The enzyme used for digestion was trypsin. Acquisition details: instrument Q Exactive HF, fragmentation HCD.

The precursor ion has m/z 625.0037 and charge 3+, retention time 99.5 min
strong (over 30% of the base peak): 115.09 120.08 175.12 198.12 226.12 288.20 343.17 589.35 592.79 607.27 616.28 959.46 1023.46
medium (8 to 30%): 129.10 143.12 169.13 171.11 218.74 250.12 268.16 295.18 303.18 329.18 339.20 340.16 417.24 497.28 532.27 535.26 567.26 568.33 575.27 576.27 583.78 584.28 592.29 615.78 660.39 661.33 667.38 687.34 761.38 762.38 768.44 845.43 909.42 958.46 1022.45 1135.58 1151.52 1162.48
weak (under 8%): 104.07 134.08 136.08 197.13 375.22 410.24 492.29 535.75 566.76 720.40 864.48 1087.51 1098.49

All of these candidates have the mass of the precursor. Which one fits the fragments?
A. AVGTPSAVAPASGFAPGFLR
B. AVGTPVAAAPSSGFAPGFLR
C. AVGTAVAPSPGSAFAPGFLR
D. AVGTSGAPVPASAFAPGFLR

Best fit: B
b and y ions matched in the spectrum: 9 for A, 11 for B, 9 for C and 8 for D.

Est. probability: 99%
Assignments: 120.08 [Imm-F], 143.12 [a2], 171.11 [b2], 175.12 [y1], 226.12 [int APG], 268.16 [int PVA], 288.20 [y2], 295.18 [y5++], 329.18 [b4], 339.20 [int PVAA], 410.24 [int PVAAA], 492.29 [y4], 589.35 [y5], 660.39 [y6], 667.38 [b8], 720.40 [b9-H2O], 864.48 [y8], 1135.58 [y11]